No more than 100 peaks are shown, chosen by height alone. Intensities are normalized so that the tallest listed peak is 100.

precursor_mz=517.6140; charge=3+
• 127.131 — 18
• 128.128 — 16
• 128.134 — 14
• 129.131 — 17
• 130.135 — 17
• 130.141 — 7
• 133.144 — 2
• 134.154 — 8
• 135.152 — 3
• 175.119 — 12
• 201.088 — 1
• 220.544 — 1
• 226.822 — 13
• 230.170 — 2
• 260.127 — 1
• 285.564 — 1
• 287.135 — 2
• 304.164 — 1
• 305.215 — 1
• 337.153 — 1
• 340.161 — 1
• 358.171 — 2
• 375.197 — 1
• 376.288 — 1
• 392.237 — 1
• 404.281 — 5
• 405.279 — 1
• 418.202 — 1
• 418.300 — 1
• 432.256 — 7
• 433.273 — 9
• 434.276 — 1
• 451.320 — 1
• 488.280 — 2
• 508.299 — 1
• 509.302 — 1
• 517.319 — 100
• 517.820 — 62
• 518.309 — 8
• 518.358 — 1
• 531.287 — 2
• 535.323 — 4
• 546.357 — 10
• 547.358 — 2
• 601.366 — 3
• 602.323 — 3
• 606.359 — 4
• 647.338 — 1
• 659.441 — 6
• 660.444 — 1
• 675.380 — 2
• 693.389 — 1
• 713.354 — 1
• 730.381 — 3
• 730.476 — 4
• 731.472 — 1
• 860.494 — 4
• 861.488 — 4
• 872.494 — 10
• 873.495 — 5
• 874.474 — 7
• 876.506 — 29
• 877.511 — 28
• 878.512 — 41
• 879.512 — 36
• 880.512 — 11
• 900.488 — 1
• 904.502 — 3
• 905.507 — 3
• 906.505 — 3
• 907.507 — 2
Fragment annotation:
mz,ion
127.131,reporter ion
128.128,reporter ion
128.134,reporter ion
129.131,reporter ion
130.135,reporter ion
130.141,reporter ion
133.144,reporter ion
134.154,reporter ion
135.152,reporter ion
175.119,y1
305.215,cleaved tag
376.288,a1
404.281,b1
418.202,y3
531.287,y4
535.323,b2
602.323,y5
606.359,b3
675.380,b4-18
693.389,b4
713.354,y6-17
730.381,y6
Assignment: [TMTpro]-VMASQQALQDR, very high, 99%
Formula: C58[13C]7H112N18[15N]2O21S; Intensity explained: 25%; Neutral mass: 1549.820 Da

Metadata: Protease used: trypsin. The peptides were measured on Orbitrap Fusion Lumos.